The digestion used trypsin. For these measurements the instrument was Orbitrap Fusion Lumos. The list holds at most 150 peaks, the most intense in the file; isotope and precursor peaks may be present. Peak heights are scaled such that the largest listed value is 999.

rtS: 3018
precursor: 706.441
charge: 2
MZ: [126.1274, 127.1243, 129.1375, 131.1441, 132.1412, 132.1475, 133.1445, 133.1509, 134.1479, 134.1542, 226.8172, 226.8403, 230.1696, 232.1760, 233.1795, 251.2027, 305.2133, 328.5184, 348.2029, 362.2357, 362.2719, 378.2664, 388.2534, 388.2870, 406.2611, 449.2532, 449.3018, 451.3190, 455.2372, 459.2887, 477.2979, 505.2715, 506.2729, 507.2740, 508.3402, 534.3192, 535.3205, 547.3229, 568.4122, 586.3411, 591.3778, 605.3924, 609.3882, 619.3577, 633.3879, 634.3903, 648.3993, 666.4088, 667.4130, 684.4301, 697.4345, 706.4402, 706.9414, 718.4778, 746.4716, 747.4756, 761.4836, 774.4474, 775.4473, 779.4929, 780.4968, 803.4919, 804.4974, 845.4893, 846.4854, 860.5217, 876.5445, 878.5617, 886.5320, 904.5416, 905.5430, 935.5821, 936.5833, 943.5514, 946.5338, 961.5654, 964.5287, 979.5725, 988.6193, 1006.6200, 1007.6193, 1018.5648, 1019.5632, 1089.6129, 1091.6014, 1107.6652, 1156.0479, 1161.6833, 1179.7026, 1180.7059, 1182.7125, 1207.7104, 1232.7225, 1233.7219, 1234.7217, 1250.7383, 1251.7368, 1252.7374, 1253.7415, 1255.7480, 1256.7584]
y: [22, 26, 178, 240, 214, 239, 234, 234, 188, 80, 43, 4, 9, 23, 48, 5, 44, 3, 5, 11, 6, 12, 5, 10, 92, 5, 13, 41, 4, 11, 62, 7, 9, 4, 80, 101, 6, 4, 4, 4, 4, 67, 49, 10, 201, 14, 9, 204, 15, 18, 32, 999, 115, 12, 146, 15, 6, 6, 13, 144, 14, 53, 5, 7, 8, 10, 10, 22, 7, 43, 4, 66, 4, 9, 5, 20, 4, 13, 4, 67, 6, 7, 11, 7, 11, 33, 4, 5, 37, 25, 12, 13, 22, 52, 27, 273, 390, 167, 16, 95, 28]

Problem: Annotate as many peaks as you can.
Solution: 126.1274 tag reporter, 127.1243 tag reporter, 129.1375 tag reporter, 131.1441 tag reporter, 132.1412 tag reporter, 132.1475 tag reporter, 133.1445 tag reporter, 133.1509 tag reporter, 134.1479 tag reporter, 134.1542 tag reporter, 305.2133 intact tag, 378.2664 a1, 406.2611 b1, 449.3018 a2, 451.3190 y1, 459.2887 b2-18, 477.2979 b2, 508.3402 y2, 534.3192 b3, 535.3205 b3 iso1, 591.3778 y3-18, 605.3924 a4, 609.3882 y3, 633.3879 b4, 634.3903 b4 iso1, 648.3993 y4-18, 666.4088 y4, 667.4130 y4 iso1, 697.4345 precursor-18(2+), 706.4402 precursor(2+), 706.9414 precursor(2+) iso1, 718.4778 a5, 746.4716 b5, 747.4756 b5 iso1, 761.4836 y5-18, 779.4929 y5, 780.4968 y5 iso1, 803.4919 b6, 804.4974 b6 iso1, 876.5445 a7, 878.5617 y6, 886.5320 b7-18, 904.5416 b7, 905.5430 b7 iso1, 935.5821 y7, 936.5833 y7 iso1, 943.5514 b8-18, 961.5654 b8, 1006.6200 y8, 1007.6193 y8 iso1

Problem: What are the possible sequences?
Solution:
* [+304.2071]-TAGVIGTGK[+304.2071] [99%]

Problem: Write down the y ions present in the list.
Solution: y1, y2, y3, y4, y5, y6, y7 and y8.

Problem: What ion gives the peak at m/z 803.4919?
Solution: The annotation at m/z 803.4919 is b6, which stands for the first 6 residues (TAGVIG), charge 1+.